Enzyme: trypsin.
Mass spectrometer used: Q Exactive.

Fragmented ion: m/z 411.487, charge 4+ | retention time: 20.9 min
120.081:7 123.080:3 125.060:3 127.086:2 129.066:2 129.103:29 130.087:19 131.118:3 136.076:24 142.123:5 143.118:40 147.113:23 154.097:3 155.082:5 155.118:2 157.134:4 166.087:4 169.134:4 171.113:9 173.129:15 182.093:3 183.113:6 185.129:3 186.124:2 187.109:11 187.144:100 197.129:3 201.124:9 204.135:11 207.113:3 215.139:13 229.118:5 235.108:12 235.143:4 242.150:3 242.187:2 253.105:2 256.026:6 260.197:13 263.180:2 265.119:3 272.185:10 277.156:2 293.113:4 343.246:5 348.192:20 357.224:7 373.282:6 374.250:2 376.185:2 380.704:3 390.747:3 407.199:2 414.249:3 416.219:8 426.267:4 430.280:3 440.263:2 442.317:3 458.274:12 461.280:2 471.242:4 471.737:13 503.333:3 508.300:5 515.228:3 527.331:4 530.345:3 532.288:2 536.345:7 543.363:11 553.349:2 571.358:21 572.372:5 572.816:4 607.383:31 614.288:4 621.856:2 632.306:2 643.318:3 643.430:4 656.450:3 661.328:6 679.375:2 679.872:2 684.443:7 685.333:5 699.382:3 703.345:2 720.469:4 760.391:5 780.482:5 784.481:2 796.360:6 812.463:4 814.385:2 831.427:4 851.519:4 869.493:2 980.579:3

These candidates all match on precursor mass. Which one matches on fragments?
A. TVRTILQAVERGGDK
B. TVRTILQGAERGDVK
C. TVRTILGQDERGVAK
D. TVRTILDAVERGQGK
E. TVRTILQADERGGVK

Best fit: A

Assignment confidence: 0.98
Assigned peaks:
129.103  y1-18
147.113  y1
571.358  b5
130.087  y1-17
173.129  a2
471.737  y9-17(2+)
458.274  b4
543.363  a5
201.124  b2
416.219  y8(2+)
357.224  b3
684.443  b6
661.328  y6
183.113  b2-18
760.391  y7
471.242  y9-18(2+)
831.427  y8
656.450  a6
380.704  y7(2+)
430.280  a4
643.318  y6-18
532.288  y5
440.263  b4-18
376.185  y4
553.349  b5-18